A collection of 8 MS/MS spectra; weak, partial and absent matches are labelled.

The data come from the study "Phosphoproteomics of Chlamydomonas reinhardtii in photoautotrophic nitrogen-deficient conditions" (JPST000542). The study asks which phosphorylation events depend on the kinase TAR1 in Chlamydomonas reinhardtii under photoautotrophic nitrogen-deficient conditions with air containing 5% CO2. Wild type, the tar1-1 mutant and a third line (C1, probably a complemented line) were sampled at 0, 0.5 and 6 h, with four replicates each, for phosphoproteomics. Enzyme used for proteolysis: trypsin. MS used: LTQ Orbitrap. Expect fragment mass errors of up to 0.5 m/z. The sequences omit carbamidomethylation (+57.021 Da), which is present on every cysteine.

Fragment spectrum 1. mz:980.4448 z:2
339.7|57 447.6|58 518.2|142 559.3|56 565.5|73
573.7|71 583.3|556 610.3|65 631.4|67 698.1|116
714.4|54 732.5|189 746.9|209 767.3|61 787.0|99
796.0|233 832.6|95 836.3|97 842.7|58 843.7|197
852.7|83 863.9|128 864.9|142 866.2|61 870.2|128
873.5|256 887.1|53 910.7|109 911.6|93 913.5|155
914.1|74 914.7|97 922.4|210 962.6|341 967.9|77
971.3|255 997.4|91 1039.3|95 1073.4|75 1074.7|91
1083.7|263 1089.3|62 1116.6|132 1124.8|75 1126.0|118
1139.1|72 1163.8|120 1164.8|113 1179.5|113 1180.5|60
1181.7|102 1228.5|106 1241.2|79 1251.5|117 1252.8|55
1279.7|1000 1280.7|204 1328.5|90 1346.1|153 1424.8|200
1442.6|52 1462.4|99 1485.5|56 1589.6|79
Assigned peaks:
518.2	y6
631.4	y7
732.5	y8
1279.7	y13
1589.6	y15
1228.5	b11
1442.6	b13
714.4	y8-H2O
997.4	y11-H3PO4
1181.7	y13-H3PO4
852.7	y17-H3PO4^2
583.3	b6-H3PO4
767.3	b8-H3PO4
971.3	parent-H2O^2
1280.7	y13 iso1
Hits:
1) ASLVT[Phospho]EPSS[Phospho]PVTLASGGAR 0.60
2) AS[Phospho]LVTEPSS[Phospho]PVTLASGGAR 0.30
3) ASLVTEPS[Phospho]S[Phospho]PVTLASGGAR 0.05
These differ only in where the modification sits.

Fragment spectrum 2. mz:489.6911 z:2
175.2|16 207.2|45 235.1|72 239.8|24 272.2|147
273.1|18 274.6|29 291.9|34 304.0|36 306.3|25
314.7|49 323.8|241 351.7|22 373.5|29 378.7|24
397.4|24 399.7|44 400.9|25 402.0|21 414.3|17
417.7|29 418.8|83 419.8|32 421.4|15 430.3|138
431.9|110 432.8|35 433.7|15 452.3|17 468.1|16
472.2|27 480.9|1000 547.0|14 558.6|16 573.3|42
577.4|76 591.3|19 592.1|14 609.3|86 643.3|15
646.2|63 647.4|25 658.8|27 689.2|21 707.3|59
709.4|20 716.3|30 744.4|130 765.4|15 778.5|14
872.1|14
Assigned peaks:
175.2	y1
272.2	y2
430.3	y4
577.4	y5
744.4	y6
235.1	b2
707.3	b6
646.2	y6-H3PO4
323.8	y6-H3PO4^2
397.4	y7-H3PO4^2
304.0	b3-H3PO4
609.3	b6-H3PO4
689.2	b6-H2O
207.2	a2
480.9	parent-H2O^2
647.4	y6-H3PO4 iso1
Hits:
1) SFS[Phospho]M[Oxidation]GTPR 0.98
Modified residues: phosphorylation on S3 and oxidation on M4
Theoretical neutral mass: 977.3678 Da
Backbone bonds with an ion: 5 of 7
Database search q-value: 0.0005

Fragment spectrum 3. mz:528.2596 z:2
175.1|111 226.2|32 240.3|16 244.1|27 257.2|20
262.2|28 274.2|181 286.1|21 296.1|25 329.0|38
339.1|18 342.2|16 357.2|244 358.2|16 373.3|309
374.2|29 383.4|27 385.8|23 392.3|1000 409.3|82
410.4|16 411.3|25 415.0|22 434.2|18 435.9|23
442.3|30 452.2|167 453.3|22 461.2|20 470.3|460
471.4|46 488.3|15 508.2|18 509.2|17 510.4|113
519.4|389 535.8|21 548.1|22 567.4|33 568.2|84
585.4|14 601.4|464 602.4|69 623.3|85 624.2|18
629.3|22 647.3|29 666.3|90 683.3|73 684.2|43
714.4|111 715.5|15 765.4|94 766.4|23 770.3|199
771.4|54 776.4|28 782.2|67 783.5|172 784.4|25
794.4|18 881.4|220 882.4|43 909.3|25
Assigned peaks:
274.2	y2
373.3	y3
601.4	y5
714.4	y6
568.2	b5
683.3	b6
782.2	b7
392.3	y7-H3PO4^2
435.9	y8-H3PO4^2
244.1	b3-H3PO4
357.2	b4-H3PO4
470.3	b5-H3PO4
585.4	b6-H3PO4
175.1	y1 or b2
783.5	b8-H3PO4 or y7-H3PO4
881.4	y7 or b8
519.4	parent-H2O^2
358.2	b4-H3PO4 iso1
374.2	y3 iso1
471.4	b5-H3PO4 iso1
602.4	y5 iso1
715.5	y6 iso1
Hits:
1) SSS[Phospho]LLDVVR 0.80
2) SS[Phospho]SLLDVVR 0.10
3) S[Phospho]SSLLDVVR 0.05
These differ only in where the modification sits.

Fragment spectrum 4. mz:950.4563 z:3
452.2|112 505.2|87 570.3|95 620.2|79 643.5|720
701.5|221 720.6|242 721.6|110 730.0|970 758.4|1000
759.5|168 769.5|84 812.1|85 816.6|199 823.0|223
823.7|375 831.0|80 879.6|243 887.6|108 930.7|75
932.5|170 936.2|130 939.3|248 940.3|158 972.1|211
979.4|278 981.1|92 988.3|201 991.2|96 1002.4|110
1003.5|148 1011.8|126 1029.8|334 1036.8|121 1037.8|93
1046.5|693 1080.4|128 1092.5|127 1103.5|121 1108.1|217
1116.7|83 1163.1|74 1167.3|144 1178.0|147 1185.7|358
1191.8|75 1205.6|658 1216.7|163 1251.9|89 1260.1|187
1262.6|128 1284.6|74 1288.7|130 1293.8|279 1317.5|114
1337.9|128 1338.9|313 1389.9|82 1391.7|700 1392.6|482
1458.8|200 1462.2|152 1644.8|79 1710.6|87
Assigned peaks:
643.5	y6
758.4	y7
1116.7	y11
1458.8	y15
730.0	y15^2
1644.8	y17
823.0	y17^2
879.6	y18^2
936.2	y19^2
979.4	b10
1092.5	b11
1205.6	b12
1262.6	b13
1391.7	b14
1046.5	b22^2
981.1	b21-H2O^2
1029.8	y10 or y21^2
1293.8	b27-H2O^2 or b14-H3PO4
759.5	y7 iso1
1392.6	b14 iso1
Hits:
1) IPGGS[Phospho]ADLTSLLGEPGTSSSAIDPATQAR 0.65
2) IPGGSADLT[Phospho]SLLGEPGTSSSAIDPATQAR 0.15
3) IPGGSADLTS[Phospho]LLGEPGTSSSAIDPATQAR 0.10
These differ only in where the modification sits.

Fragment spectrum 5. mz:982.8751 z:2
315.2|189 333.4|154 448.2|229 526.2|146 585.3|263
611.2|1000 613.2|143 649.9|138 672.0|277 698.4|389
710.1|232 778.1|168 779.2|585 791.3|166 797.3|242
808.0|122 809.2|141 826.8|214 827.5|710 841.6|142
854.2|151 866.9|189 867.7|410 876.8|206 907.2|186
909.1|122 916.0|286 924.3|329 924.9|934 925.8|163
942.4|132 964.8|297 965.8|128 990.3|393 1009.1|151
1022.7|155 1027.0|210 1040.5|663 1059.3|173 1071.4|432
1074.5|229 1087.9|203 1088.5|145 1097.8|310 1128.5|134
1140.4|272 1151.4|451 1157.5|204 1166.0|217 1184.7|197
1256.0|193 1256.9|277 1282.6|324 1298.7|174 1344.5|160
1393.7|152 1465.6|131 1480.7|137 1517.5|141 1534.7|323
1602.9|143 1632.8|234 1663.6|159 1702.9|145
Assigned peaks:
333.4	y3
448.2	y4
611.2	y5
710.1	y6
1040.5	y8
1282.6	y10
1088.5	b9
1517.5	b12
1632.8	b13
315.2	y3-H2O
779.2	y7-H3PO4
942.4	y8-H3PO4
1071.4	y9-H3PO4
1184.7	y10-H3PO4
1480.7	y12-H3PO4
826.8	y14-H3PO4^2
585.3	b6-H3PO4
698.4	b7-H3PO4
827.5	b8-H3PO4
990.3	b9-H3PO4
1157.5	b10-H3PO4
1534.7	b13-H3PO4
1663.6	b14-H3PO4
526.2	a5
Hits:
1) LTGDS[Phospho]ELEYS[Phospho]VYDEGK 0.70
2) LT[Phospho]GDSELEYS[Phospho]VYDEGK 0.25
These differ only in where the modification sits.

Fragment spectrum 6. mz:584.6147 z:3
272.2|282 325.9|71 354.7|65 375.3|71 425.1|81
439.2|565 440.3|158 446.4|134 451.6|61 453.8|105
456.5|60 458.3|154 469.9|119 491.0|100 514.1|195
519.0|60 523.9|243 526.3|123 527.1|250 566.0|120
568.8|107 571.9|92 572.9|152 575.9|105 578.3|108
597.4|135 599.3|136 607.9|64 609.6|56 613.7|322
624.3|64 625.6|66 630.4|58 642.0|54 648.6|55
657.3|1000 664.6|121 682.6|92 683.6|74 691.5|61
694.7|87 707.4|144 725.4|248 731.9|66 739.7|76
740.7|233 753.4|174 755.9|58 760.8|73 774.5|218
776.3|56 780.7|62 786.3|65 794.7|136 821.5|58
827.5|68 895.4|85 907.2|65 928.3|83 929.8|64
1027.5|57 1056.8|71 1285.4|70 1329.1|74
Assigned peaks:
272.2	y2
439.2	y3
526.3	y4
597.4	y5
725.4	y7
895.4	y9
786.3	b9
1027.5	b12
578.3	b14^2
613.7	b15^2
657.3	b16^2
707.4	y7-H2O
774.5	y17-H2O^2
648.6	b16-H2O^2
731.9	b17-H2O^2
740.7	b18-H3PO4^2
458.3	a5
440.3	y3 iso1
Hits:
1) VSLDAASAAAAVGAASS[Phospho]PR 0.95
Modified residues: phosphorylation on S17
Theoretical neutral mass: 1750.8251 Da
Backbone bonds with an ion: 7 of 18
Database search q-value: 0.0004

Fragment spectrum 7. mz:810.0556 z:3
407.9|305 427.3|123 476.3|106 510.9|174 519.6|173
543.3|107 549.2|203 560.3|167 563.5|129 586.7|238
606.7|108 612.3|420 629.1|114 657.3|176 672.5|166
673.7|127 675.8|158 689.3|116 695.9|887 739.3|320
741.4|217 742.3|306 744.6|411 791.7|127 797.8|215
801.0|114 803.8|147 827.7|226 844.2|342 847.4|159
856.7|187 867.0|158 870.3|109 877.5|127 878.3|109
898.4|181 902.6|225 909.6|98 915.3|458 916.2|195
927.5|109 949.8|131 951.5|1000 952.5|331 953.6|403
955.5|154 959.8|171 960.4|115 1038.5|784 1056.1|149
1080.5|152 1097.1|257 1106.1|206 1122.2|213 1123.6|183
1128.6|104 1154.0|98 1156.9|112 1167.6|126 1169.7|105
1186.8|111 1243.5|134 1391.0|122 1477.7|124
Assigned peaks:
407.9	y3
612.3	y5
741.4	y6
951.5	y8
476.3	y8^2
1038.5	y9
629.1	y11^2
657.3	y12^2
870.3	y16^2
1122.2	y20^2
560.3	b5
689.3	b6
915.3	b8
586.7	b11^2
1243.5	b12
695.9	b13^2
1477.7	b14
739.3	b14^2
844.2	b16^2
1167.6	y10-H2O
898.4	b8-NH3
916.2	b8 iso1
952.5	y8 iso1
Hits:
1) NACDVELLTVGAFSPLEGFM[Oxidation]NK 0.99
Modified residues: oxidation on M20
Theoretical neutral mass: 2427.1450 Da
Backbone bonds with an ion: 12 of 21
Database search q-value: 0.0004

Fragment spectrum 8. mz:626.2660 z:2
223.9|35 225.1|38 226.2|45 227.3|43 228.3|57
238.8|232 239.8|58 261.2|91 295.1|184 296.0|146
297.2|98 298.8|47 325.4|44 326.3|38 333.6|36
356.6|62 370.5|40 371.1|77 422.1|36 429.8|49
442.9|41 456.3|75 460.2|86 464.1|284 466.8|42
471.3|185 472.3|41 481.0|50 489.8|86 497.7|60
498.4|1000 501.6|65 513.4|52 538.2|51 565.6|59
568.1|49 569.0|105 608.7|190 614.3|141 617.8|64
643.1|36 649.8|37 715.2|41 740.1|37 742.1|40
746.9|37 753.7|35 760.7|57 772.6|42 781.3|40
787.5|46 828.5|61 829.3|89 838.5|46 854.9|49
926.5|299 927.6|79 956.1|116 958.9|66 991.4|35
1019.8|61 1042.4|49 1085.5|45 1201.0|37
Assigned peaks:
261.2	y2
471.3	y4
829.3	y8
926.5	y9
464.1	y9^2
781.3	b8
991.4	b10
498.4	y10-H3PO4^2
228.3	b3-H3PO4
568.1	b7-H3PO4
472.3	y4 iso1
927.6	y9 iso1
Hits:
1) SAS[Phospho]PGGEDPLNK 0.80
2) S[Phospho]ASPGGEDPLNK 0.20
These differ only in where the modification sits.